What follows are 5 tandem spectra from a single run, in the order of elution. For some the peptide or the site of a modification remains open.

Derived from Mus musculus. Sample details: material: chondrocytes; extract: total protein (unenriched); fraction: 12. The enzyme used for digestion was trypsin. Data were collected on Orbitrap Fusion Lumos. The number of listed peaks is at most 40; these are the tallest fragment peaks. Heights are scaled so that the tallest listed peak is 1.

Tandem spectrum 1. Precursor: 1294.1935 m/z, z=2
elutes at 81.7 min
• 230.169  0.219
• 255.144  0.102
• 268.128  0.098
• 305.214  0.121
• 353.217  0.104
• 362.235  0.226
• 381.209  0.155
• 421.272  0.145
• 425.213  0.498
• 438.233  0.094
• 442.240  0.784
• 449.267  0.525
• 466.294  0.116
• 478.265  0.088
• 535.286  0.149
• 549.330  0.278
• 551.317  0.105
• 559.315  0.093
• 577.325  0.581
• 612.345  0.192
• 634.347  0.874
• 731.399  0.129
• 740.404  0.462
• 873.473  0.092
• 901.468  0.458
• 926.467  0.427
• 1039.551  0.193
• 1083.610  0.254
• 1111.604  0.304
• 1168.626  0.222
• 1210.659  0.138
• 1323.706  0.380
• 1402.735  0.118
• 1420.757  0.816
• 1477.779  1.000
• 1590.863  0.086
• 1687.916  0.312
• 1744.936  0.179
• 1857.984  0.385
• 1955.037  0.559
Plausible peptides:
* (+304.21)-GSQGPP(+15.99)GPIGPP(+15.99)GLIGEQGIP(+15.99)GPR [70%]
What each peak is: 634.347 is b4, 442.240 is y4, 577.325 is b3, 449.267 is b2, 425.213 is y4-NH3, 740.404 is y7, 901.468 is b7, 926.467 is y9, 1111.604 is b9, 549.330 is a3, 1083.610 is a9, 362.235 is b1, 1168.626 is b10, 1039.551 is y10, 612.345 is y6, 535.286 is int. PP(+15.99)GPIG, 421.272 is a2, 731.399 is b5, 305.214 is whole tag, 1402.735 is y14-NH3, 551.317 is int. PP(+15.99)GLIG, 255.144 is y2-NH3, 268.128 is int. GPP(+15.99), 438.233 is int. P(+15.99)GPIG, 559.315 is b3-H2O, 873.473 is a7, 478.265 is int. PP(+15.99)GPI

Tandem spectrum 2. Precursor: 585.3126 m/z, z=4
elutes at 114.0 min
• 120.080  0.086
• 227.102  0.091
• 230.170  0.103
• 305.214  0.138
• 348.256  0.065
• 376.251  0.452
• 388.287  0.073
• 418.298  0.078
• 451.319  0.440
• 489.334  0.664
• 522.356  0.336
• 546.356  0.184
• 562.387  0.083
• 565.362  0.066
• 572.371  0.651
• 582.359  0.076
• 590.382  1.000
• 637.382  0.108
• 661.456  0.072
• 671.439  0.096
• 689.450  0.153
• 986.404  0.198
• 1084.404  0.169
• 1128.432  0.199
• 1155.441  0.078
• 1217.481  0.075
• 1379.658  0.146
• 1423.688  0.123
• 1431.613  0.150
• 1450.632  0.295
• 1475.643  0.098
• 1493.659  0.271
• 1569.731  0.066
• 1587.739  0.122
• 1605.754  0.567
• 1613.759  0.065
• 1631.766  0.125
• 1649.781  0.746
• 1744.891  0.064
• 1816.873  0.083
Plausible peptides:
* (+304.21)-ALTVPELTQQMFDAK(+304.21) with a calcium ion in place of two protons (+37.947 Da) (unlocalised) [90%]
What each peak is: 590.382 is b3, 1649.781 is y11, 489.334 is b2, 572.371 is b3-H2O, 376.251 is b1, 451.319 is y1, 522.356 is y2, 689.450 is b4, 305.214 is whole tag, 1631.766 is y11-H2O, 637.382 is y3, 671.439 is b4-H2O, 120.080 is immonium F, 562.387 is a3, 1816.873 is b13, 661.456 is a4, 348.256 is a1

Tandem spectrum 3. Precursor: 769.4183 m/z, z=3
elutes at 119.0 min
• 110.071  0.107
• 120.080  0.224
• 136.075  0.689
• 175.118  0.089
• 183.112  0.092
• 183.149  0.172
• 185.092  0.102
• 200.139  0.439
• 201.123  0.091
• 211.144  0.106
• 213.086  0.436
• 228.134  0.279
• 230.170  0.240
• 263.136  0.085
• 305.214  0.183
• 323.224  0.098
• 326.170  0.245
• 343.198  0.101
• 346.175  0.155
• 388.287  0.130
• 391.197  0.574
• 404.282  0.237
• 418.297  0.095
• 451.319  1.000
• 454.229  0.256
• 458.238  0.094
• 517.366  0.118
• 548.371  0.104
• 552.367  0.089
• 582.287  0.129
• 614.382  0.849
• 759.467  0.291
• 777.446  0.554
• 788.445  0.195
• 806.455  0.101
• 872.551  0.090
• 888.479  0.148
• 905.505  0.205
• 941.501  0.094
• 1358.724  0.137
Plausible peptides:
* NLYVTFPIPDLQQYYK(+304.21) [90%]
What each peak is: 451.319 is y1, 614.382 is y2, 136.075 is immonium Y, 391.197 is b3, 777.446 is y3, 200.139 is a2, 213.086 is int. PD, 228.134 is b2, 454.229 is int. PDLQ, 326.170 is int. IPD, 120.080 is immonium F, 905.505 is y4, 305.214 is whole tag, 183.149 is int. PI-CO, 346.175 is int. TFP, 888.479 is y4-NH3, 1358.724 is y8, 582.287 is int. PDLQQ, 211.144 is int. PI, 185.092 is int. PD-CO, 183.112 is int. VT-H2O, 201.123 is int. VT

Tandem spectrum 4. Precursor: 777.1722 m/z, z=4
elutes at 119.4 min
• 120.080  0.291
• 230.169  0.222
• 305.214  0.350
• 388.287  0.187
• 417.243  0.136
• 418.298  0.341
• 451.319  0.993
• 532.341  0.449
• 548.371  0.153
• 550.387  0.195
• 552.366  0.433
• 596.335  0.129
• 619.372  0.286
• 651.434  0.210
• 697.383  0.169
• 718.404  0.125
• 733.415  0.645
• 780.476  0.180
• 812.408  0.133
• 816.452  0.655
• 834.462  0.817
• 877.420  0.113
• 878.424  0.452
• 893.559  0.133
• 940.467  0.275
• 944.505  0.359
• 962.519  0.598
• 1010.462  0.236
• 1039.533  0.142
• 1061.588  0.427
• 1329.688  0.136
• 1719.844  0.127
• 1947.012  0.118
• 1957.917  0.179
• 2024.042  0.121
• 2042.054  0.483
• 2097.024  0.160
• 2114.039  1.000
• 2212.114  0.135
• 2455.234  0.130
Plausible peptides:
* (+304.21)-LNSNTQVVLLSATMPSDVLEVTK(+304.21) + a calcium ion in place of two protons (+37.947 Da) (site open) [90%]
What each peak is: 2114.039 is b17, 451.319 is y1, 834.462 is b5, 816.452 is b5-H2O, 733.415 is b4, 962.519 is b6, 532.341 is b2, 552.366 is y2, 1061.588 is b7, 944.505 is b6-H2O, 305.214 is whole tag, 418.298 is b1, 619.372 is b3, 651.434 is y3, 780.476 is y4, 2097.024 is b17-NH3, 1329.688 is y9, 893.559 is y5, 2455.234 is b20, 1719.844 is y13

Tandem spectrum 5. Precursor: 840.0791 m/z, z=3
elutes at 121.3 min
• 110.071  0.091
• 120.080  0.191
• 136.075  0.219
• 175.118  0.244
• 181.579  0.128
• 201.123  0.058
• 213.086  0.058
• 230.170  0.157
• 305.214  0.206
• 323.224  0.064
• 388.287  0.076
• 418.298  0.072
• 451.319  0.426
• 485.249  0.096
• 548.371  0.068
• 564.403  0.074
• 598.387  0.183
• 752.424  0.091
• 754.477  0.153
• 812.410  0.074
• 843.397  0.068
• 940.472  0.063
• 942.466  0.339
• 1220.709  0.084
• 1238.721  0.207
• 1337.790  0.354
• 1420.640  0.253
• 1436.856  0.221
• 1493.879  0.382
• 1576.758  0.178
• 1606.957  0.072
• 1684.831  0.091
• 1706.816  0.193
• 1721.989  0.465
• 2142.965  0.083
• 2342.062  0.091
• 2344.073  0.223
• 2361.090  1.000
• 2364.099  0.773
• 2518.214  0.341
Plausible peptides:
* (+304.21)-AGYTDQVVIGMDVAASEFYR, carrying a sodium ion in place of a proton (+21.982 Da) at an undetermined site [40%]
What each peak is: 2518.214 is parent, 942.466 is y8, 175.118 is y1, 136.075 is immonium Y, 305.214 is whole tag, 1706.816 is y15, 120.080 is immonium F, 1576.758 is b12, 485.249 is y3, 2142.965 is y19, 812.410 is b5, 843.397 is y7, 940.472 is b6